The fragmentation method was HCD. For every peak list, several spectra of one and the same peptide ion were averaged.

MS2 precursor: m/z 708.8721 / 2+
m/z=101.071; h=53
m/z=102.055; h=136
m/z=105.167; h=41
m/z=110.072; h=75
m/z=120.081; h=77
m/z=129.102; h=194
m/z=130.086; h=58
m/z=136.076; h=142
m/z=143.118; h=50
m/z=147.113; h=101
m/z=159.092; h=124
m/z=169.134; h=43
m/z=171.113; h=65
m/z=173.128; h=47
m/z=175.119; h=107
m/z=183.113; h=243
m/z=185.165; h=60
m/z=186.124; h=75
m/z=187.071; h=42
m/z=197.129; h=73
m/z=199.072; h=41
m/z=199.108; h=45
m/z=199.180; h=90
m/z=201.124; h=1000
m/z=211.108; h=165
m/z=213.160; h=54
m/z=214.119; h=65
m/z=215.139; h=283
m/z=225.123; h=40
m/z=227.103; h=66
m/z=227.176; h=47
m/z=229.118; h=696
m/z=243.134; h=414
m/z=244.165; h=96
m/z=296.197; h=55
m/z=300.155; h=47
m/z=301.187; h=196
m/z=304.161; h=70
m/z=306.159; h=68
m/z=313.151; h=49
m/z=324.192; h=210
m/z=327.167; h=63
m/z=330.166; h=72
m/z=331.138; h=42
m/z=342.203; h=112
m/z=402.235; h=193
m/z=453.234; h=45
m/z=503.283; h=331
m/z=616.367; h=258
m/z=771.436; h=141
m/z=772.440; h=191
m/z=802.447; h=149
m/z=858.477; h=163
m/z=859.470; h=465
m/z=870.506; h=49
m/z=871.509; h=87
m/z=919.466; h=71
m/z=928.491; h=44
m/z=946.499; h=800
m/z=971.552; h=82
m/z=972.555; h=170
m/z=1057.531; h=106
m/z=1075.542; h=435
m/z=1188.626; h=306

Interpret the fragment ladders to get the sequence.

A precursor at m/z 708.8721 with charge 2+ means a neutral mass of 1415.730 Da.

Start at 19.018 (water plus a proton) and follow the y series from the C-terminus:
y1 147.113: +128.095 = K
y2 244.165: +97.052 = P
y3 301.187: +57.022 = G
y4 402.235: +101.048 = T
y5 503.283: +101.048 = T
y6 616.367: +113.084 = L/I
y7 802.447: +186.080 = W
y8 859.470: +57.023 = G
y9 946.499: +87.029 = S
y10 1075.542: +129.043 = E
y11 1188.626: +113.084 = L/I
Going from the last y ion to the whole peptide (MH+): 228.11 = a gap (could be D + L/I, or E + V, or M + P, in either order)

b ladder as read from the N-terminus, with a proton (1.007) as the base:
b2 229.118: +228.111 = a gap (could be D + L/I, or E + V, or M + P, in either order)
b3 342.203: +113.085 = L/I

Reading, N- to C-terminus: [gap 228.111]LESGWLTTGPK (unresolved stretches are given as masses). L is written for L/I.

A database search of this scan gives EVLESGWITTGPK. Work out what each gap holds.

228.111: EV, 228.111 by calculation
Peptide mass: 1415.730 Da (calculated).

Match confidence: confident, 99%
Fragment matches: 201.124 (a2), 946.499 (y9), 229.118 (b2), 859.470 (y8), 1075.542 (y10), 243.134 (internal-LE), 503.283 (y5), 1188.626 (y11), 215.139 (internal-IT), 616.367 (y6), 324.192 (b3-H2O), 301.187 (y3), 129.102 (y1-H2O), 402.235 (y4), 211.108 (b2-H2O), 802.447 (y7), 102.055 (a1), 159.092 (imm(W)), 342.203 (b3), 1057.531 (y10-H2O), 147.113 (y1), 244.165 (y2), 197.129 (internal-IT-H2O), 330.166 (internal-LES), 185.165 (internal-VL-CO), 130.086 (y1-NH3), 213.160 (internal-VL), 453.234 (b4-H2O), 928.491 (y9-H2O), 331.138 (internal-SGW), 225.123 (internal-LE-H2O)